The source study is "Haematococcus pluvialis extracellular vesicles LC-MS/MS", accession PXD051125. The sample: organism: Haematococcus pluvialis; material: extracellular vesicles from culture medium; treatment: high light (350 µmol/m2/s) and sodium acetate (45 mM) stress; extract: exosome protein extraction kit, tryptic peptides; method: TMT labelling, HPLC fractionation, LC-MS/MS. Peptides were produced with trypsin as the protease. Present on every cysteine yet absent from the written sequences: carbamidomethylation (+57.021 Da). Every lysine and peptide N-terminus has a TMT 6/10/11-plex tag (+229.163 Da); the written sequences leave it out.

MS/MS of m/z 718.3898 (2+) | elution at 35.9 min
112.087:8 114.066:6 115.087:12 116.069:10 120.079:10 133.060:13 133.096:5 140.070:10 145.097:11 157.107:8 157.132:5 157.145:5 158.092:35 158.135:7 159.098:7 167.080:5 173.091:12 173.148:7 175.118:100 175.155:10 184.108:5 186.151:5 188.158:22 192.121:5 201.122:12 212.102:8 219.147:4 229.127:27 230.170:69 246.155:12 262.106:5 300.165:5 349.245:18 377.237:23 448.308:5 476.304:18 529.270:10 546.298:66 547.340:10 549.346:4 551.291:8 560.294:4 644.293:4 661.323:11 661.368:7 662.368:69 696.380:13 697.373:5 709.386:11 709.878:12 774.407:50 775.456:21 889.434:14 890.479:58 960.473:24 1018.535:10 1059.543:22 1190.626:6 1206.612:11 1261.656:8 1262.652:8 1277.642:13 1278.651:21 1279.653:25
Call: FVADIDQTAAR
Match confidence: very high, 99%
Other candidates: none
Molecular formula: C60[13C]4H103N16[15N]O20
Theoretical neutral mass: 1434.7670 Da
Share of listed intensity explained: 74%
Protein: diaminopimelate epimerase (HaLaN_07192, A0A699YVM6)
Location: 24-34
Neutral mass: 1434.765 Da
Peak identities: 175.118: y1+ +R | 246.155: y2+ +A | 546.298: y5+ +QTA | 661.323: y6+ +D | 774.407: y7+ +I | 889.434: y8+ +D | 960.473: y9+ +A | 1059.543: y10+ +V | 377.237: b1+ +F | 476.304: b2+ +V | 547.340: b3+ +A | 662.368: b4+ +D | 775.456: b5+ +I | 890.479: b6+ +D | 1018.535: b7+ +Q | 1190.626: b9+ +TA | 1261.656: b10+ +A | 157.107: y1-H2O+ | 158.092: y1-NH3+ | 229.127: y2-NH3+ | 300.165: y3-NH3+ | 529.270: y5-NH3+ | 644.293: y6-NH3+ | 349.245: a1+ | 448.308: a2+ | 709.386: parent-H2O++ | 709.878: parent-NH3++ | 145.097: internal TA-CO | 173.091: internal TA | 112.087: imm. R-NH3 | 120.079: imm. F | 230.170: whole tag | 1262.652: b10+ M+1